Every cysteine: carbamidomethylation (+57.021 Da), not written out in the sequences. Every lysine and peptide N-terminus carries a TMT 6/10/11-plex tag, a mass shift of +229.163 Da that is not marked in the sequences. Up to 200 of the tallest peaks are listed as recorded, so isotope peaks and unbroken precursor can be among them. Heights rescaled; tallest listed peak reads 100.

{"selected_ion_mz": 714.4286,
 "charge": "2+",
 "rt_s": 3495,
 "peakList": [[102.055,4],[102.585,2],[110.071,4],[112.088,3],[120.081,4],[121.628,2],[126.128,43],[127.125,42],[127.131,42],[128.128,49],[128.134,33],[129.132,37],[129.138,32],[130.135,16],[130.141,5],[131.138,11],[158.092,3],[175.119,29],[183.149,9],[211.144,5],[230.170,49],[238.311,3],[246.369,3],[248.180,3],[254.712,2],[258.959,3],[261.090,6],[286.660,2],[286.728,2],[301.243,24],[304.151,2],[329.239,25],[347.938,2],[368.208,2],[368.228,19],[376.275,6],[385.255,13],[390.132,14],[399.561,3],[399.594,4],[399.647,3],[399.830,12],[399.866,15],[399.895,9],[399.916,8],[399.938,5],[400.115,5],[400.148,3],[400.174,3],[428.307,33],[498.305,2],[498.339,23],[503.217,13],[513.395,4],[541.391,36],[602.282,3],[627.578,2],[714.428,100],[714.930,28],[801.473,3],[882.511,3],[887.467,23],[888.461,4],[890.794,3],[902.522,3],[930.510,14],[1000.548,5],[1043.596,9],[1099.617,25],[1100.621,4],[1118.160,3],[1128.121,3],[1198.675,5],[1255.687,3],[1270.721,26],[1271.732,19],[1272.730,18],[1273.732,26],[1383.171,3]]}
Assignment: VVLPM[+31.9898]ELPIR
Reliability: 85%
Runners-up: anything else (15%)
Intensity explained: 78%
Backbone bonds with an ion: 7 of 9
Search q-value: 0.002
Observed mass: 1426.843 Da
Fragment matches: 714.428 [parent^2], 128.128 [reporter ion], 230.170 [tag ion], 126.128 [reporter ion], 127.125 [reporter ion], 127.131 [reporter ion], 129.132 [reporter ion], 541.391 [b_3], 428.307 [b_2], 128.134 [reporter ion], 129.138 [reporter ion], 175.119 [y_1], 714.930 [parent^2 isotope], 329.239 [b_1], 1099.617 [y_9], 301.243 [a_1], 498.339 [y_4], 887.467 [y_7], 368.228 [y_3-NH3], 130.135 [reporter ion], 930.510 [b_6], 390.132 [int(PM[+31.9898]E)], 503.217 [int(LPM[+31.9898]E)], 385.255 [y_3], 131.138 [reporter ion], 1043.596 [b_7], 183.149 [int(LP-CO)], 261.090 [int(PM[+31.9898])], 130.141 [reporter ion], 211.144 [int(LP)], 1000.548 [y_8], 513.395 [a_3], 1100.621 [y_9 isotope], 102.055 [imm E], 801.473 [b_5], 112.088 [imm R-NH3], 158.092 [y_1-NH3], 902.522 [a_6]

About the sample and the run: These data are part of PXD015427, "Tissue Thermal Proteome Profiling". The analysed material came from Rattus norvegicus. Digested with trypsin. Instrument used: Q Exactive. Fragmentation used: HCD.